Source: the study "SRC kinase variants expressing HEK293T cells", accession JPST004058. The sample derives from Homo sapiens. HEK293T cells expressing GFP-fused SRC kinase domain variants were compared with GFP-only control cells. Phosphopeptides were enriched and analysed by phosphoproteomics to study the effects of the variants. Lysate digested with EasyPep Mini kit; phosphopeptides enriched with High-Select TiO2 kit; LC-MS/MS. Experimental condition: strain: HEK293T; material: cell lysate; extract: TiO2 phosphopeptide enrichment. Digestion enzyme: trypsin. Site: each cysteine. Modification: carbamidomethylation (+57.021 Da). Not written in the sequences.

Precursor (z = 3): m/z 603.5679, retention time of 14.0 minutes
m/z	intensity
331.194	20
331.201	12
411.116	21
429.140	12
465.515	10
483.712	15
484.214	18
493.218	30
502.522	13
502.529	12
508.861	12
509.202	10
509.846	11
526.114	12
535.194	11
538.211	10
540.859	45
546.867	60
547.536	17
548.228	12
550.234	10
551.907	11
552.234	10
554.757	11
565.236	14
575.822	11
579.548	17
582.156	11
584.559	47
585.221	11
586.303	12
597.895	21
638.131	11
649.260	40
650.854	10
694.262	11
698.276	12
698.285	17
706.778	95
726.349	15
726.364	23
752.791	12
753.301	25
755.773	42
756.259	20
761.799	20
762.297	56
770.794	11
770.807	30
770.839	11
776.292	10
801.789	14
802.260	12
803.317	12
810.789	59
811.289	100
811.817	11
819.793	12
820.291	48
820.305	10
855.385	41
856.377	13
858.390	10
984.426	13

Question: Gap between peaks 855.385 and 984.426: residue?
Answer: Observed difference: 129.041. Matching residue: glutamate (E). Residue mass: 129.043.

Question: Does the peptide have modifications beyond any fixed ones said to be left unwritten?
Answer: Yes, specifically phosphorylation on S5.

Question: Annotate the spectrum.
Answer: {"y13-17^2": 811.289, "y12-98^2": 706.778, "y13^3": 546.867, "y13-18^2": 810.789, "y14^3": 584.559, "y12^2": 755.773, "y7": 855.385, "y11-98^2": 649.260, "y13-98^2": 770.807, "parent-17^3": 597.895, "y8-17^2": 484.214, "y6": 726.349, "y8-18^2": 483.712, "y8": 984.426, "y3": 331.201, "y13^2": 819.793, "y9-18^2": 548.228}

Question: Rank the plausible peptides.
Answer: GLQDS[Phospho]DEEEEEHPSK
Chance of being right: 0.98